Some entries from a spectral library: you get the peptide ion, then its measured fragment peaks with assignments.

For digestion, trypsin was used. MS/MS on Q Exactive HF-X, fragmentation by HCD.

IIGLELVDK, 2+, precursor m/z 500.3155
(101.073, 4),(120.083, 4),(127.089, 3),(129.104, 8) "y1-H2O",(130.088, 2) "y1-NH3",(136.064, 2),
(136.078, 34),(143.120, 4) "internal IG-CO",(147.115, 6) "y1",(155.084, 2),(171.115, 7) "internal IG",(173.131, 1),
(185.167, 1),(199.183, 97) "a2",(201.126, 8),(215.142, 1) "internal LE-CO",(226.122, 1),(227.179, 22) "b2",
(235.147, 33),(243.137, 3) "internal LE",(244.133, 1) "y2-H2O",(249.163, 2),(257.164, 2),(258.145, 3),
(262.143, 12) "y2",(263.143, 13),(275.175, 4),(276.138, 3),(284.201, 5) "b3",(296.201, 3),
(300.160, 13) "internal GLE",(300.924, 2),(314.211, 1),(348.196, 1),(361.213, 11) "y3",(368.222, 1),
(385.250, 2),(399.229, 2),(413.245, 16) "internal IGLE",(422.246, 5),(443.774, 2) "y8++",(474.299, 8) "y4",
(484.319, 3),(503.297, 1),(512.315, 7),(526.331, 2) "b5",(535.331, 2),(536.336, 2),
(585.335, 2) "y5-H2O",(603.343, 7) "y5",(622.366, 7),(623.368, 10),(627.344, 2),(645.363, 1),
(673.408, 2),(716.421, 5),(735.451, 8),(736.454, 22),(755.440, 1) "y7-H2O",(770.389, 1),
(772.483, 3),(773.451, 100) "y7",(886.537, 18) "y8",(899.518, 9)
Conf.: 99%

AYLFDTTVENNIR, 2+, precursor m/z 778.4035
(100.078, 6),(120.083, 16) "imm(F)",(127.089, 3),(129.104, 4),(130.088, 4),(136.078, 100) "imm(Y)",
(145.099, 13),(147.115, 8),(155.084, 4),(173.095, 15),(175.122, 4) "y1",(201.090, 3),
(207.116, 16) "a2",(233.168, 5),(235.111, 27) "b2",(237.127, 10),(248.164, 10),(261.162, 3),
(265.122, 22),(267.154, 3),(293.118, 31),(318.149, 28),(320.160, 4),(336.161, 4),
(348.197, 11) "b3",(394.167, 5),(395.236, 4),(437.209, 5),(440.188, 6),(447.196, 4),
(452.257, 11),(465.206, 9),(516.299, 5) "y4",(546.263, 3),(566.303, 6),(567.295, 11),
(645.342, 8) "y5",(681.332, 4),(682.328, 8),(744.413, 7) "y6",(765.434, 4),(769.851, 4),
(780.340, 3),(795.373, 8),(796.373, 17),(845.460, 6) "y7",(852.471, 11),(926.418, 3),
(942.446, 8),(943.444, 23),(944.443, 25),(946.510, 10) "y8",(951.541, 6),(1061.540, 15) "y9",
(1073.490, 4),(1089.504, 4),(1090.515, 21),(1091.513, 39),(1098.607, 5),(1202.544, 6),
(1208.608, 12) "y10",(1219.555, 7),(1220.558, 19),(1383.624, 9)
Conf.: 99%

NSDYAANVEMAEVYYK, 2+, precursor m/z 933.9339
(115.089, 23) "internal AA-CO",(120.083, 22),(129.104, 14) "y1-H2O",(133.088, 43),(136.078, 34) "imm(Y)",(143.084, 49) "internal AA",
(147.115, 27) "y1",(155.072, 15),(158.095, 18) "internal AN-CO",(174.090, 16) "a2",(177.115, 11),(184.074, 14) "b2-H2O",
(185.059, 12) "b2-NH3",(186.090, 16) "internal AN",(202.085, 100) "b2",(204.138, 12),(213.091, 11),(214.122, 20) "internal NV",
(279.101, 11) "internal DY",(281.084, 36),(299.102, 17) "b3-H2O",(309.185, 17),(310.181, 42) "y2",(316.119, 16),
(317.114, 73) "b3",(329.150, 16),(350.140, 11) "internal DYA",(388.154, 16),(452.182, 11) "a4",(458.195, 14),
(473.246, 49) "y3",(480.178, 23) "b4",(520.320, 78),(534.192, 12) "b5-NH3",(543.211, 17),(551.215, 20) "b5",
(572.319, 25) "y4",(578.257, 72),(605.230, 14) "b6-NH3",(622.255, 16) "b6",(677.331, 12),(701.367, 16) "y5",
(708.386, 65),(772.398, 21) "y6",(773.367, 11),(805.426, 16),(821.472, 27),(832.404, 18),
(840.906, 28),(903.443, 28) "y7",(950.513, 12),(951.516, 14),(1032.485, 66) "y8",(1065.548, 15),
(1066.541, 21),(1103.551, 16),(1131.564, 46) "y9",(1137.588, 19),(1245.600, 49) "y10",(1278.662, 43),
(1279.661, 95),(1288.642, 12),(1316.638, 55) "y11",(1387.677, 39) "y12"
Conf.: 90%